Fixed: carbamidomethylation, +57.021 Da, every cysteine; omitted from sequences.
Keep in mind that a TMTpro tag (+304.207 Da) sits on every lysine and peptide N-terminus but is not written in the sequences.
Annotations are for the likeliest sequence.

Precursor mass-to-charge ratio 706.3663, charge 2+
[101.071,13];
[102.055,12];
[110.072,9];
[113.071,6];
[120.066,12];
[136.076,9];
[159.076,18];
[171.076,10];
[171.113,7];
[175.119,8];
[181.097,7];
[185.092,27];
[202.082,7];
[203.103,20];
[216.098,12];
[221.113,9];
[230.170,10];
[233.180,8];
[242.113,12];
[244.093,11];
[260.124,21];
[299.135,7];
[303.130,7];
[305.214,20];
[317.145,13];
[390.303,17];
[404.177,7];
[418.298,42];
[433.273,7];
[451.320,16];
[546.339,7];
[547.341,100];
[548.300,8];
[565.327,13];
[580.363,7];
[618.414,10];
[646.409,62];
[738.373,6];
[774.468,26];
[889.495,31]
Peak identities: 101.071 = immonium Q; 102.055 = y(1)-H2O; 120.066 = y(1); 159.076 = internal GT; 202.082 = internal SGG; 203.103 = y(2)-H2O; 216.098 = internal GGT; 221.113 = y(2); 244.093 = internal QD; 260.124 = y(3)-H2O; 303.130 = internal TSGG; 305.214 = cleaved tag; 317.145 = y(4)-H2O; 390.303 = a(1); 404.177 = y(5)-H2O; 418.298 = b(1); 547.341 = b(2); 618.414 = a(3); 646.409 = b(3); 774.468 = b(4); 889.495 = b(5)
Candidates:
1. IEVQDTSGGTT, probability 0.99
PTMs: only the fixed ones
Elemental formula: C52[13C]7H99N13[15N]2O24
Calculated monoisotopic mass: 1410.7163 Da
Precursor mass error: +1.2 ppm
Matched intensity: 72%
Bonds covered: 7 of 10
Protein match: DNA damage-binding protein 1 (DDB1, Q16531)
Protein's organism: Homo sapiens
Observed mass: 1410.718 Da
Peptide ends: one end was not made by the enzyme

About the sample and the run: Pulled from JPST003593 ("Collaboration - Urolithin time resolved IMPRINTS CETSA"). Sample source (organism): Homo sapiens. Experimental condition: strain: HEK293; material: cells; fraction: 2. Peptides were produced with trypsin as the protease. Which instrument and fragmentation? Q Exactive and HCD.